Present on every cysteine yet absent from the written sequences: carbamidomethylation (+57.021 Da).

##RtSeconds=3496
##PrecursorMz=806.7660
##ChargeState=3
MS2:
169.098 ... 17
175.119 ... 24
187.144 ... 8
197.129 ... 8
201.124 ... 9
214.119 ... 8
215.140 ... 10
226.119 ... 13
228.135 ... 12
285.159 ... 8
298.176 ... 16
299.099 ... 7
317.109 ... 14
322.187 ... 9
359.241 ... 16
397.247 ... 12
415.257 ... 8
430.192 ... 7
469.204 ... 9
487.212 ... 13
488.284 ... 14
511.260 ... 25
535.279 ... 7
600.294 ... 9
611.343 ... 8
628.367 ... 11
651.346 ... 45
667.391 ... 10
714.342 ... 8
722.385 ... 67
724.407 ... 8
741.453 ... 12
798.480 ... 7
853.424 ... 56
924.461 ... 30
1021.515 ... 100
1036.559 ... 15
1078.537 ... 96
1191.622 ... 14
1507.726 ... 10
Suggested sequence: ITTVVNIGIGGSDLGPAMAYEALR (confidence 90%)
Chemical formula: C106H176N28O34S; Precursor error: +5.7 ppm; Share of listed intensity explained: 86%; Bonds covered: 16 of 23; Precursor neutral mass: 2417.276 Da
Ions assigned: 169.10 [internal-PA], 175.12 [y1], 187.14 [a2], 197.13 [b2-H2O], 201.12 [internal-TV], 214.12 [internal-VN], 215.14 [b2], 226.12 [internal-GPA], 228.14 [internal-NI], 298.18 [b3-H2O], 317.11 [internal-GGSD], 359.24 [y3], 397.25 [b4-H2O], 415.26 [b4], 488.28 [y4], 511.26 [y9++], 611.34 [b6-NH3], 628.37 [b6], 651.35 [y5], 722.39 [y6], 741.45 [b7], 798.48 [b8], 853.42 [y7], 924.46 [y8], 1021.52 [y9], 1078.54 [y10], 1191.62 [y11], 1507.73 [y15]

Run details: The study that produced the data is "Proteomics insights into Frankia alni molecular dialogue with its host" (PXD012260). Taxonomy: Frankia alni ACN14a. The sample: strain: ACN14a. The digestion used trypsin. Data acquired on Q Exactive.